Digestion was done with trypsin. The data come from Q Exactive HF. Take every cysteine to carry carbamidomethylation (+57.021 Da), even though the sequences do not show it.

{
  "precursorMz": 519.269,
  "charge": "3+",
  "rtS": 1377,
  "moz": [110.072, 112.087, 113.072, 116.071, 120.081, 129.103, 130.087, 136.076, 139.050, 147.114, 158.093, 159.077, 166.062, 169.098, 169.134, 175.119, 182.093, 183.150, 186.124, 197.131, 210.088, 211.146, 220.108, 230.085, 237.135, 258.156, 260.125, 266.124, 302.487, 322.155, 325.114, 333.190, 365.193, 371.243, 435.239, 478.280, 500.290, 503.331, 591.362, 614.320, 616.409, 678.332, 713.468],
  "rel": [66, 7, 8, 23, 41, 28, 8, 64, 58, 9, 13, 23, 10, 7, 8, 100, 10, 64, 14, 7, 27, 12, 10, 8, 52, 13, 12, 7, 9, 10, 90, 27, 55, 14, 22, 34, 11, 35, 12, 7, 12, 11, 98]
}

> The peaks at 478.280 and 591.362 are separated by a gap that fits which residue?
A difference of 113.082 is observed; it matches leucine or isoleucine (L/I), residue mass 113.084.

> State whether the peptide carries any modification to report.
Yes, oxidation on M12.

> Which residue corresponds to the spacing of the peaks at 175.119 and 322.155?
For a gap of 147.036, the match is methionine (M) with oxidation, with residue mass 147.035.

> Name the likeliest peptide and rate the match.
VHQILEGTNEIM(ox)R, high, 99%

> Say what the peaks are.
y1 = 175.119, imm H = 110.072, b3 = 365.193, b2 = 237.135, b4 = 478.280, y3 = 435.239, y3-CH4SO = 371.243, y2-CH4SO = 258.156, y1-NH3 = 158.093, b5 = 591.362, y2 = 322.155, imm R-NH3 = 112.087

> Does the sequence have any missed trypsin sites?
Zero missed sites.

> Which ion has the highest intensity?
At m/z 175.119 the ion is y1, which denotes the last residue (R), charge 1+.